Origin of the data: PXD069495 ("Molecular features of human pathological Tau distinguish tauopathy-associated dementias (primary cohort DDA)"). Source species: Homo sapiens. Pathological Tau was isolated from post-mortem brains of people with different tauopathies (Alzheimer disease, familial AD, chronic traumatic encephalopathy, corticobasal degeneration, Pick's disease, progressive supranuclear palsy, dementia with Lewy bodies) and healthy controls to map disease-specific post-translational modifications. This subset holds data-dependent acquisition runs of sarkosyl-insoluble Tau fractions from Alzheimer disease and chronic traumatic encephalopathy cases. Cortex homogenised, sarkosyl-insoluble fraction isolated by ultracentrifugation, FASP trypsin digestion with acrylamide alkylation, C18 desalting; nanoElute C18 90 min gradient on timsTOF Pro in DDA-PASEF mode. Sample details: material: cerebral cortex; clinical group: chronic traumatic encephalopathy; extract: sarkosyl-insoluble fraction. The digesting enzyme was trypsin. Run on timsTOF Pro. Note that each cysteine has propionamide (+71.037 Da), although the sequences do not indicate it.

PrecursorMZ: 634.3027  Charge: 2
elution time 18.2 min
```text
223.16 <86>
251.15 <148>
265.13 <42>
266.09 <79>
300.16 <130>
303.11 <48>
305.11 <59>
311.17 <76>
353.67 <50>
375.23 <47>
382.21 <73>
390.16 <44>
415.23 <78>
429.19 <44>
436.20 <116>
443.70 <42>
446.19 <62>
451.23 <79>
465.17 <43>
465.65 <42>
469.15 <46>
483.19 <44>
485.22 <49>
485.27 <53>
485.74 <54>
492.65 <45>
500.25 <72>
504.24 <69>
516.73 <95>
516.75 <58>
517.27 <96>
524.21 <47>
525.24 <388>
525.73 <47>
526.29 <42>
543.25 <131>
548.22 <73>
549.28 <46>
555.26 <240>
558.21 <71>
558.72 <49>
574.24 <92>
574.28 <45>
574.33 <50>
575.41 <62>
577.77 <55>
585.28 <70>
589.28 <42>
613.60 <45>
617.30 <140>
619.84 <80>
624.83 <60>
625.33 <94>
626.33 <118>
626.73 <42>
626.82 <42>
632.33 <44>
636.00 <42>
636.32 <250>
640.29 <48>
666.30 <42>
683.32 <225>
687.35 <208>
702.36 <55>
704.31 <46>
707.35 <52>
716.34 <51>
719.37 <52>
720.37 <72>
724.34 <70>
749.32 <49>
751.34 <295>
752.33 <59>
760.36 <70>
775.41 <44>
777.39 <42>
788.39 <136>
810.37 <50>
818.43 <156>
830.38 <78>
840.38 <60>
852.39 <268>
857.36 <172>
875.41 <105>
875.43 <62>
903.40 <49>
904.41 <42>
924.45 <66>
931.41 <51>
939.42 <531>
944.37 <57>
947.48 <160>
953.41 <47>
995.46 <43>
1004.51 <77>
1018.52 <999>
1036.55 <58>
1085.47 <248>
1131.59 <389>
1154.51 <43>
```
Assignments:
311.17 → b3-H2O
436.20 → y3
517.27 → b5
525.24 → y9-H2O^2+
525.73 → y9-NH3^2+
549.28 → y4
577.77 → y10^2+
636.32 → y5
687.35 → y6-CH4SO
751.34 → y6
788.39 → y7-CH4SO
852.39 → y7
939.42 → y8
1154.51 → y10
Suggested sequence: LSQSTDSLNM(+15.99)R, very strong, 99%
Mods: oxidation on M10
Chemical formula: C49H86N16O21S
Mass error: +2.7 ppm
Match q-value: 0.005
Source protein: Rho guanine nucleotide exchange factor 2 (ARHGEF2, Q92974)
Peptide ends: one end was not made by the enzyme
Order not shown by the fragments: S2-Q3, N9-R11